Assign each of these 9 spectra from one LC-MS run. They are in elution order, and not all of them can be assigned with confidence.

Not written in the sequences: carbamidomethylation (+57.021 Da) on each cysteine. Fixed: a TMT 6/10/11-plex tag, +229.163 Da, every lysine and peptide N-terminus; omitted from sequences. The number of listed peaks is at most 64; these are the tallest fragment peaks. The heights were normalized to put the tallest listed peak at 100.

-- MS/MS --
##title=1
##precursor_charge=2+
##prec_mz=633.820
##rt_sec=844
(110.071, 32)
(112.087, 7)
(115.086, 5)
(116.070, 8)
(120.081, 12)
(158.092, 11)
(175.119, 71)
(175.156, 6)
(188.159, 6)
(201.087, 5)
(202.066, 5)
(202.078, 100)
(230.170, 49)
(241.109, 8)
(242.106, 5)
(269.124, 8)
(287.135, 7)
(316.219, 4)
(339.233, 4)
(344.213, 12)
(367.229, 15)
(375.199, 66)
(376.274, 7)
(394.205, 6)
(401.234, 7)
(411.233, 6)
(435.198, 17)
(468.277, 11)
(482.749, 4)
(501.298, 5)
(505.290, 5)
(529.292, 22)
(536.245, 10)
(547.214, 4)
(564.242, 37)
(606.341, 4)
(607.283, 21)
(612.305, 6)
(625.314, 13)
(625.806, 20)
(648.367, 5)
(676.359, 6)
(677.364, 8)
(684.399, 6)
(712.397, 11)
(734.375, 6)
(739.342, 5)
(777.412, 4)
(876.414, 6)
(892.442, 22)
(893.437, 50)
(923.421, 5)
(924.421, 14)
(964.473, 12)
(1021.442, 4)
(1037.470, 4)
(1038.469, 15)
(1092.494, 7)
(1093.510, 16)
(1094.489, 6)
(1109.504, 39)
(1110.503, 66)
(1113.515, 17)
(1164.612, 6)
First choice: NGQFTDAER
Chance of being right: 0.75
Explained peaks:
ion	m/z
imm. R-NH3	112.087
imm. F	120.081
y1-NH3	158.092
y1	175.119
tag ion	230.170
y2-NH3	287.135
a1	316.219
b1	344.213
y3	375.199
b2	401.234
a3	501.298
b3	529.292
a4	648.367
b4	676.359
b5	777.412
b6	892.442
y8	923.421

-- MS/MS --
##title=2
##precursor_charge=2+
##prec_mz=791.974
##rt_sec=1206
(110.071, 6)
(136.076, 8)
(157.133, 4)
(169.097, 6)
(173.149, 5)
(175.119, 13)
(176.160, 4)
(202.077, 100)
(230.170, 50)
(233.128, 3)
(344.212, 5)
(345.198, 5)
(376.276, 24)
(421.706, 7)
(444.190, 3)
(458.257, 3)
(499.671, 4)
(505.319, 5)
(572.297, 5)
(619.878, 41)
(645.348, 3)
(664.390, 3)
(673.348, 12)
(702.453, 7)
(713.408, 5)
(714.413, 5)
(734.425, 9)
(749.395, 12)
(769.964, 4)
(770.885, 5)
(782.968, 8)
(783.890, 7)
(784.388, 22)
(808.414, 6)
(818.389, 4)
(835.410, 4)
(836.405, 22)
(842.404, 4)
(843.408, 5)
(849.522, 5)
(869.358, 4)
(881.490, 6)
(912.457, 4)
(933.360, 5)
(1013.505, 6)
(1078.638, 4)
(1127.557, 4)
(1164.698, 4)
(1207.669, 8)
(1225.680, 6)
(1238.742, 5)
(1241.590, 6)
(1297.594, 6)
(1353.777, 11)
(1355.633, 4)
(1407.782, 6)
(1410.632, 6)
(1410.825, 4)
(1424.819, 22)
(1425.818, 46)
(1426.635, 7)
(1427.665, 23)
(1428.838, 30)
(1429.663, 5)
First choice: DKFTQEK
Chance of being right: 0.25
Explained peaks:
ion	m/z
tag ion	230.170
b1	345.198
y1	376.276
y2	505.319
y6++	619.878
b2	702.453
y4	734.425
parent-H2O++	782.968
b3	849.522
y5	881.490
b5	1078.638
b6	1207.669
y6	1238.742

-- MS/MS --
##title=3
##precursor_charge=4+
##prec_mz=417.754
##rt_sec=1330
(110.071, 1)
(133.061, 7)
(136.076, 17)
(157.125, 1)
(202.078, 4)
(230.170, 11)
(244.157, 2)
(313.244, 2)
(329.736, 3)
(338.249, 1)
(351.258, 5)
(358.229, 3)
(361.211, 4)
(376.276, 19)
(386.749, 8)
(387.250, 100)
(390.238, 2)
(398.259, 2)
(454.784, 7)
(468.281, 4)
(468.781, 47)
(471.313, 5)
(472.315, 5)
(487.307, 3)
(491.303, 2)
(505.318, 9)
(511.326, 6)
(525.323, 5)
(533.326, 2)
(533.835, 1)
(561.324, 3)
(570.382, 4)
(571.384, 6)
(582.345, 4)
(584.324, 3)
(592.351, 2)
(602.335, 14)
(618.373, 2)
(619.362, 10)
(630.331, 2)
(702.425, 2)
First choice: AKDYINEK
Chance of being right: 0.95
Modifications: only the fixed ones
Explained peaks:
ion	m/z
imm. Y	136.076
tag ion	230.170
y2-H2O++	244.157
b2++	329.736
y1	376.276
b3++	387.250
b4++	468.781
y2-H2O	487.307
y2	505.318
b5++	525.323
b6++	582.345
y3-NH3	602.335
y3	619.362

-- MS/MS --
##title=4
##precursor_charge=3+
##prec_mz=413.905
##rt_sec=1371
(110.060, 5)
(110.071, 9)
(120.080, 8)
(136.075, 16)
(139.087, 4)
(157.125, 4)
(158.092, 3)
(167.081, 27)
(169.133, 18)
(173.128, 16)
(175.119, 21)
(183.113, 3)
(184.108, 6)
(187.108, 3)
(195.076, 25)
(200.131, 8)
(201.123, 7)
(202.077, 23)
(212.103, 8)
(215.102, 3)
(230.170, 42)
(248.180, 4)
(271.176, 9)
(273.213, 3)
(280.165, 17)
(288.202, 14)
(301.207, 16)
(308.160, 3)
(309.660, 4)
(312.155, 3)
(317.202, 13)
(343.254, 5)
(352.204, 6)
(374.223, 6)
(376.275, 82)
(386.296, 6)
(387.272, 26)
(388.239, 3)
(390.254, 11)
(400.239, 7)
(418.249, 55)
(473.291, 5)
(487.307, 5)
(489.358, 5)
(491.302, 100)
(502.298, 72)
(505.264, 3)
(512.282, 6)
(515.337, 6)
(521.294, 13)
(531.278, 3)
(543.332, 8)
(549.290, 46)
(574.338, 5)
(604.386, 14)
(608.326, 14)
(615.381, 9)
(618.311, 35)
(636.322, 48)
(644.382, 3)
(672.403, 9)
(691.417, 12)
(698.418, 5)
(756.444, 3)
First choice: STMSLDK
Chance of being right: 0.95
Modifications: only the fixed ones
Explained peaks:
ion	m/z
int. SL-CO	173.128
int. SL-H2O	183.113
int. SL	201.123
tag ion	230.170
b1	317.202
y1	376.275
a2	390.254
b2-H2O	400.239
b2	418.249
y2-H2O	473.291
y2	491.302
a3	521.294
b3-H2O	531.278
b3	549.290
y3	604.386
a4	608.326
b4-H2O	618.311
b4	636.322
y4	691.417

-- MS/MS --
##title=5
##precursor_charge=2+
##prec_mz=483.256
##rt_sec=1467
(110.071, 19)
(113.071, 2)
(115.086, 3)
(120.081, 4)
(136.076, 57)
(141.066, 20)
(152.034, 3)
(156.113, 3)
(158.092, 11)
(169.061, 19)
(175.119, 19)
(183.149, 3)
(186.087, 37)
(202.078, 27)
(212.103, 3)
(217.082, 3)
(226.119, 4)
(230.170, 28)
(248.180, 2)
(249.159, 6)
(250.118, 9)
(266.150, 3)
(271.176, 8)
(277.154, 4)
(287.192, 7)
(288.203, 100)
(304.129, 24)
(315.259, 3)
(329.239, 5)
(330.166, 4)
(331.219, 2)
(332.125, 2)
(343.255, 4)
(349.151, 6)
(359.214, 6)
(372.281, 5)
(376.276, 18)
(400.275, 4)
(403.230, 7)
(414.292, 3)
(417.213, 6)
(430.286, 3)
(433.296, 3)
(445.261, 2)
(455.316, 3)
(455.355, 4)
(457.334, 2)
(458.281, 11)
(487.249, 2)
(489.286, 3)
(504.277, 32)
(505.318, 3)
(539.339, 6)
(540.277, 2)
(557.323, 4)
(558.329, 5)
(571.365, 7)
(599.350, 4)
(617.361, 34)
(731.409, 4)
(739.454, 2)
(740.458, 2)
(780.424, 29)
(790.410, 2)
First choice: no confident match

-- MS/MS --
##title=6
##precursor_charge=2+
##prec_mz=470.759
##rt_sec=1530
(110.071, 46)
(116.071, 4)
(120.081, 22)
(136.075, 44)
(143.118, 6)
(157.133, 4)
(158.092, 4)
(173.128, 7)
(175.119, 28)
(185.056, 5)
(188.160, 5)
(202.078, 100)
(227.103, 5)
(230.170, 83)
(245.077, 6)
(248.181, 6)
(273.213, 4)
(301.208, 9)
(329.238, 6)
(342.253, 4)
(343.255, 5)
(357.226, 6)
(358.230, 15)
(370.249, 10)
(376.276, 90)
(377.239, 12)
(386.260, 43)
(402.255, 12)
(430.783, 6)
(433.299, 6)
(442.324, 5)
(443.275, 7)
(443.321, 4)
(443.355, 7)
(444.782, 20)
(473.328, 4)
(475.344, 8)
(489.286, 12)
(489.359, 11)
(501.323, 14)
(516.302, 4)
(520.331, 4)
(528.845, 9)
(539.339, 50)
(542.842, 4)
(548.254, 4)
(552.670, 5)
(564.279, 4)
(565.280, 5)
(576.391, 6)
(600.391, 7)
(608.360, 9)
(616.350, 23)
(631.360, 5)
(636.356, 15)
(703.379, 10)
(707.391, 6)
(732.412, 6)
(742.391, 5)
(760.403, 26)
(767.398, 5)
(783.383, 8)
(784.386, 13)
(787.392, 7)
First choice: no reliable match

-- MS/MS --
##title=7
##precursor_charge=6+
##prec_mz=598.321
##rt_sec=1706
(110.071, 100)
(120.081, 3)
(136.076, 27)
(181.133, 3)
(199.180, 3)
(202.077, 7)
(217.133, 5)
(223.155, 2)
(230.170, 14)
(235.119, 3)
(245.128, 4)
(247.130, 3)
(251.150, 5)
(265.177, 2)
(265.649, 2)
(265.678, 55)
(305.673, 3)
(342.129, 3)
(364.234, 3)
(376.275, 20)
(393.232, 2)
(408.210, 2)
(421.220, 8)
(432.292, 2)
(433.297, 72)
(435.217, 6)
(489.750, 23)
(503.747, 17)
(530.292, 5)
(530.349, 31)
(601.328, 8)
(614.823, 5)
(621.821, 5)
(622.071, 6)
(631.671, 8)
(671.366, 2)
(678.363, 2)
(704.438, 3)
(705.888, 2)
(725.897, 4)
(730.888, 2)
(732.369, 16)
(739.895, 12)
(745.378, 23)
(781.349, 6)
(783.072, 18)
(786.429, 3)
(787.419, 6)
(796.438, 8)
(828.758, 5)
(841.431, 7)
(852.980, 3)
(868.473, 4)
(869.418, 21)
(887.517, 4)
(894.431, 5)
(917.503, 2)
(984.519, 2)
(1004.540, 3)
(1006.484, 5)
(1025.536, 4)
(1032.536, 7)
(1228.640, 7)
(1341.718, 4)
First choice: YHAMHHPFTSPKPEDIHLLETDPGK
Chance of being right: 0.50
Other possibilities: YHAMHHPFTSPKPEDIHLIETDPGK (prob. 0.50)
Explained peaks for the first candidate:
ion	m/z
imm. H	110.071
imm. F	120.081
imm. Y	136.076
int. PF-CO	217.133
int. IH-CO	223.155
tag ion	230.170
int. HP	235.119
int. PF	245.128
int. IH	251.150
b2++	265.649
y3++	265.678
int. PED	342.129
int. IHL	364.234
y1	376.275
b1	393.232
y2	433.297
b5++	435.217
b6++	503.747
b2	530.292
y3	530.349
b3	601.328
b12+++	631.671
b4	732.369
b15+++	745.378
b16+++	783.072
int. PKPED	796.438
b17+++	828.758
int. PFTSPK	887.517
b6	1006.484

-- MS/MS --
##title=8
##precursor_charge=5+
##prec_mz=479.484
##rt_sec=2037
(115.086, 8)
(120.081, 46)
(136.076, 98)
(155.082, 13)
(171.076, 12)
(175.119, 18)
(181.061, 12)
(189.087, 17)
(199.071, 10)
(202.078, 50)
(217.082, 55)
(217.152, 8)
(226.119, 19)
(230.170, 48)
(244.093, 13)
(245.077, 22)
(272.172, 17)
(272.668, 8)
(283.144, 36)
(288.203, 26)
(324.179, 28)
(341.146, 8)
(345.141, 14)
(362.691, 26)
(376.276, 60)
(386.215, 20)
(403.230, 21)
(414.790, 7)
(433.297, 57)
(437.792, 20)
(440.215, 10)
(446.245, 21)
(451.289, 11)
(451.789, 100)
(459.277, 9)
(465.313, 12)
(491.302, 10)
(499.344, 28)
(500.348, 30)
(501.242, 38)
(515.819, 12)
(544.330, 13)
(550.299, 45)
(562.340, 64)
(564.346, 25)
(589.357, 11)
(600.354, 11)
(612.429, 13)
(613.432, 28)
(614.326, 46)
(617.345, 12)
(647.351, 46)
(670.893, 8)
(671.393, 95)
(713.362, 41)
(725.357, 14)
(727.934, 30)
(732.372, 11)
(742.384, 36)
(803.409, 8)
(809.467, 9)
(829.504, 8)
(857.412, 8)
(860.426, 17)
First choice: SEVKPQVDIYTIEGK
Chance of being right: 0.98
Modifications: only the fixed ones
Explained peaks:
ion	m/z
imm. Y	136.076
y2++	217.152
tag ion	230.170
y3-H2O++	272.668
y1	376.276
y2	433.297
int. PQVD	440.215
b2	446.245
b4++	451.789
y3-H2O	544.330
y3	562.340
b6++	564.346
b8++	671.393
b9++	727.934
b10++	809.467

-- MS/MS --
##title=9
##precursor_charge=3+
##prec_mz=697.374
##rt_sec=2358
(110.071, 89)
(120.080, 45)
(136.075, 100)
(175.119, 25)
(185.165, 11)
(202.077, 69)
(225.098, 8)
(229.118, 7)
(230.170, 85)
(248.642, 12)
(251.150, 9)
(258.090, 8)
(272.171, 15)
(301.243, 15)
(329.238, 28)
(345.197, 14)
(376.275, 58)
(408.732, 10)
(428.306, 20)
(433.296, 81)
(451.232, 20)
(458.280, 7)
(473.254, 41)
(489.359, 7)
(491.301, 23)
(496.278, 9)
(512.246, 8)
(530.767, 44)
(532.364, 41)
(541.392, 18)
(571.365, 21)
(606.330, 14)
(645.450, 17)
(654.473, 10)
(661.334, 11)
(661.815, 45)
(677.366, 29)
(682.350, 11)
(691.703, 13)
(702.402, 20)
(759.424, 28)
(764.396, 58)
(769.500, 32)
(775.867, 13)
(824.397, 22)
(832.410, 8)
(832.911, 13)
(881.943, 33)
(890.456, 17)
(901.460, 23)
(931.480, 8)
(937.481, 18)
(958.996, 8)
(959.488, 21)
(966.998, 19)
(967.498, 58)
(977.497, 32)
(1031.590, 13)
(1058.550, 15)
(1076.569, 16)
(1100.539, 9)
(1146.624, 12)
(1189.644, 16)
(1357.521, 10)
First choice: DILMGMSVLHSADDK
Chance of being right: 0.50
Other possibilities: DILMGMSVIHSADDK (prob. 0.50)
Explained peaks for the first candidate:
ion	m/z
imm. H	110.071
tag ion	230.170
b1	345.197
y1	376.275
y6++	451.232
b2	458.280
y2	491.301
b3	571.365
y3	606.330
y4	677.366
parent-NH3+++	691.703
b4	702.402
b5	759.424
y5	764.396
y6	901.460
b7-H2O	959.488
b7	977.497
b8-H2O	1058.550
b8	1076.569
b9	1189.644

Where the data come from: The sample comes from Chryseobacterium sp. P567. The sample: strain: WX1; material: cells; time: 24 h; medium: doxycycline degradation medium. Cleavage enzyme: trypsin. The spectra come from Orbitrap Exploris 480, and fragmentation was by HCD.